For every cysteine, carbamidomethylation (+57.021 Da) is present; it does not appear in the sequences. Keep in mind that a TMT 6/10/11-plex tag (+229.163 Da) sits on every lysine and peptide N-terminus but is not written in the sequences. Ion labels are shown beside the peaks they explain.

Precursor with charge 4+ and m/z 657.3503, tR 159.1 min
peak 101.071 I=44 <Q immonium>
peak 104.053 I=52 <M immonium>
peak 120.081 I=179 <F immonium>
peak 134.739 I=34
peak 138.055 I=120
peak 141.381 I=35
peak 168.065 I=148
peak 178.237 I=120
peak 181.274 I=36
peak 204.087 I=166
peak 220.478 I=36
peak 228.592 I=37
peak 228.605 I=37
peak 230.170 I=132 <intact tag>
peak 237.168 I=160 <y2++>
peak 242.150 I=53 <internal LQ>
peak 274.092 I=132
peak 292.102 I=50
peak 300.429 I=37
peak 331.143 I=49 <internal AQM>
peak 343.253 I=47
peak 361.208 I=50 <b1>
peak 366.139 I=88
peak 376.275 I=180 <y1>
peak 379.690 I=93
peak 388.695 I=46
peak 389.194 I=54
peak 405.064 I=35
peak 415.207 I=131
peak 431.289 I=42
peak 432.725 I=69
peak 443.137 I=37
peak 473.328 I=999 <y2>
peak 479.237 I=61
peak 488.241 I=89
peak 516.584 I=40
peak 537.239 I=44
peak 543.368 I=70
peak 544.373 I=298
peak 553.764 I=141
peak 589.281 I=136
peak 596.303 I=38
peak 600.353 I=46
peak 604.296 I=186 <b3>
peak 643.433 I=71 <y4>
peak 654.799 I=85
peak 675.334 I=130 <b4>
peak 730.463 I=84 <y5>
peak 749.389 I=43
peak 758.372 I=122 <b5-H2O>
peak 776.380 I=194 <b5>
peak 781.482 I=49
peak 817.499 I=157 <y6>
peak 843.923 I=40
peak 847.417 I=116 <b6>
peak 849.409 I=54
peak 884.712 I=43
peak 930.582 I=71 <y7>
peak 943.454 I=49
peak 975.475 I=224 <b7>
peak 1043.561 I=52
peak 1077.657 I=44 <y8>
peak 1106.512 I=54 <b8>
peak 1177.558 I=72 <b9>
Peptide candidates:
* MQDATAQMAMLQFISSGLPK, almost certain
PTMs: only the fixed ones
Monoisotopic mass: 2625.3734 Da
Bonds covered: 15 of 19
Protein: Aconitate hydratase, mitochondrial (ACO2, A0ABI8ADN6)
Residues: 105-124
Taxon: Felis catus
Precursor neutral mass: 2625.372 Da
Residues the ladder does not order: Q2-D3, M10-Q12, G17-L18

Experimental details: Source organism: Felis catus. Sample details: material: kidney medulla. Digestion of the proteins employed trypsin. The spectra were recorded on Orbitrap Fusion Lumos.